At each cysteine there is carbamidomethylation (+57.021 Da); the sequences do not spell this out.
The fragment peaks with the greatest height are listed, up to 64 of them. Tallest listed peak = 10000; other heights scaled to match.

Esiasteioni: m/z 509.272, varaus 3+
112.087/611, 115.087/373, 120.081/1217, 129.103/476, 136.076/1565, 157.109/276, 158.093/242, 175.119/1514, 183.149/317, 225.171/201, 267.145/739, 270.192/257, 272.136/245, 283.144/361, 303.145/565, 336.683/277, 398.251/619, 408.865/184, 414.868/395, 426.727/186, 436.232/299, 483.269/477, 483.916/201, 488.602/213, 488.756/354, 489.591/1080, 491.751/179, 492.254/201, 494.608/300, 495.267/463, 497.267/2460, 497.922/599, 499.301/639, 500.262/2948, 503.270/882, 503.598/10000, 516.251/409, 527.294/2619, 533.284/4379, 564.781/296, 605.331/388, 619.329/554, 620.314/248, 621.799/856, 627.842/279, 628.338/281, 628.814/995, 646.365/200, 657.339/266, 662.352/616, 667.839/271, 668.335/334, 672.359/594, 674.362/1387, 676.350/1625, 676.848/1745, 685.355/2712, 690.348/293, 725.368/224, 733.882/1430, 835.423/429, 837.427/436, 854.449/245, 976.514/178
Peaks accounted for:
503.598 → parent-NH3+++
533.284 → y4+
500.262 → y7++
685.355 → y10++
527.294 → b4+
497.267 → b7++
676.848 → y10-NH3++
676.350 → b10++
136.076 → imm. Y
175.119 → y1+
674.362 → b5+
120.081 → imm. F
628.814 → y9++
503.270 → parent-H2O+++
267.145 → y4++
499.301 → a4+
398.251 → b3+
112.087 → imm. R-NH3
672.359 → y5-NH3+
619.329 → b9++
837.427 → b6+
835.423 → y6-NH3+
488.756 → b7-NH3++
436.232 → y3+
564.781 → y8++
336.683 → y5-NH3++
157.109 → y1-H2O+
667.839 → b10-NH3++
657.339 → b5-NH3+
270.192 → b2+
272.136 → y2-NH3+
158.093 → y1-NH3+
492.254 → y7-NH3++ 13C
646.365 → a5+
426.727 → y6++
491.751 → y7-NH3++
Hits: {"RLQEFYRPFNR": "99%"}
Modifications: none

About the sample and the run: Experimental condition: run type: standard. Spectra were acquired by HCD fragmentation. The peptides are synthetic standards.